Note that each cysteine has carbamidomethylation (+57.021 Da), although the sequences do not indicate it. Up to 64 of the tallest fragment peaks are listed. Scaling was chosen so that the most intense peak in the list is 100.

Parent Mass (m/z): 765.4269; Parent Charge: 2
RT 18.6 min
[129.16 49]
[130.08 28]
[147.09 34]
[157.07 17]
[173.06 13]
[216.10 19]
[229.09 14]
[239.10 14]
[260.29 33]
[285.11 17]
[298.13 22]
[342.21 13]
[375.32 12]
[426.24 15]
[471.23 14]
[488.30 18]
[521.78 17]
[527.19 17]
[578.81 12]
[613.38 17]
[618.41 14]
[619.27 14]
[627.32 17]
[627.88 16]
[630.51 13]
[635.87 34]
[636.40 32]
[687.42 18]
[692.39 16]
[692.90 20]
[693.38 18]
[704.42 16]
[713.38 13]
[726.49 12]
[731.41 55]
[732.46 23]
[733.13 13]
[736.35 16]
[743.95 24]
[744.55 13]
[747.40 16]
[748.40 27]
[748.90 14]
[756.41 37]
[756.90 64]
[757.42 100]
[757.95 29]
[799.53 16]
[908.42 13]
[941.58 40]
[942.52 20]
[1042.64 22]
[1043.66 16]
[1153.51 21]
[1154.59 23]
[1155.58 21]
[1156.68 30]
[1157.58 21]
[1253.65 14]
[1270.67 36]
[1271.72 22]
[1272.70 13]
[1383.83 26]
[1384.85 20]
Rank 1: RPFASATPLTNNIK [near certain, 99%]
Monoisotopic mass: 1528.8362 Da
Bond coverage: 8 of 13
Measured neutral mass: 1528.839 Da
Stretches of unproven order: P2-A6, P8-L9
Interpreted peaks: a1 or y1-H2O (129.16) | y1 (147.09) | y2 (260.29) | y4-NH3 or b9^2 (471.23) | y4 (488.30) | b6-NH3 (613.38) | b6 (630.51) | b12^2 (635.87) | y13^2 (687.42) | b13^2 (692.39) | b7-H2O (713.38) | b7 (731.41) | b7 iso1 (732.46) | parent-H2O^2 (756.90) | y7 (799.53) | b9 (941.58) | b9 iso1 (942.52) | b10 (1042.64) | b10 iso1 (1043.66) | b11 (1156.68) | b11 iso1 (1157.58) | b12-NH3 (1253.65) | b12 (1270.67) | b12 iso1 (1271.72) | b13 (1383.83) | b13 iso1 (1384.85)

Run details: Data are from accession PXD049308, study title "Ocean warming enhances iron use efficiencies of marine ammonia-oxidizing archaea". The biological material was derived from Nitrosopumilus maritimus SCM1. Proteolytic enzyme: trypsin. Instrument | Orbitrap Fusion. MS2 resolution: low (0.5 m/z tolerance).